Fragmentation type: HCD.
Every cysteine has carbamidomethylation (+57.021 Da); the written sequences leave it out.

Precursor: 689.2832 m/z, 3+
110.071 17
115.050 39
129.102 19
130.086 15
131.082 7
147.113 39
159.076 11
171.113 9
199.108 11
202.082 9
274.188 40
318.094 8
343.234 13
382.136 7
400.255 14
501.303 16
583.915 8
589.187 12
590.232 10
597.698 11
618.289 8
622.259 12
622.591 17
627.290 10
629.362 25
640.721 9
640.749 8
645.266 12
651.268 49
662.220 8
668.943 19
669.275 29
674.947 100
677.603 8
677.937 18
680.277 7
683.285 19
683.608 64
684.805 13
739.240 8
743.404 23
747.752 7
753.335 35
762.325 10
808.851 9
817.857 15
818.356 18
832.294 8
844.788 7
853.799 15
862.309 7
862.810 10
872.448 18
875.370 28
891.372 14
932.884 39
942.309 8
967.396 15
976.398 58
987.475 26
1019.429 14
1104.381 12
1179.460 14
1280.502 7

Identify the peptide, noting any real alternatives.
* (+43.01)-ASDDEHDEHDENGATGPVK | 0.99

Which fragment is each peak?
110.071 immonium H, 115.050 b1, 129.102 y1-H2O, 130.086 y1-NH3, 131.082 int TG-CO, 147.113 y1, 159.076 int TG, 202.082 b2, 318.094 int SDD, 343.234 y3, 382.136 int DEH, 400.255 y4, 501.303 y5, 583.915 y16^3, 597.698 b10^2, 618.289 y12-H2O^2, 622.259 y17^3, 622.591 y17^3+i, 627.290 y12^2, 629.362 y7, 651.268 y18^3, 662.220 b11^2, 683.285 precursor-H2O^3, 683.608 precursor-NH3^3, 684.805 y13^2, 739.240 b13-NH3^2, 743.404 y8, 747.752 b13^2, 753.335 y14^2, 808.851 y15-H2O^2, 817.857 y15^2, 818.356 y15^2+i, 853.799 b16-NH3^2, 862.309 b16^2, 862.810 b16^2+i, 872.448 y9, 875.370 y16^2, 932.884 y17^2, 942.309 b8, 967.396 y18-H2O^2, 976.398 y18^2, 987.475 y10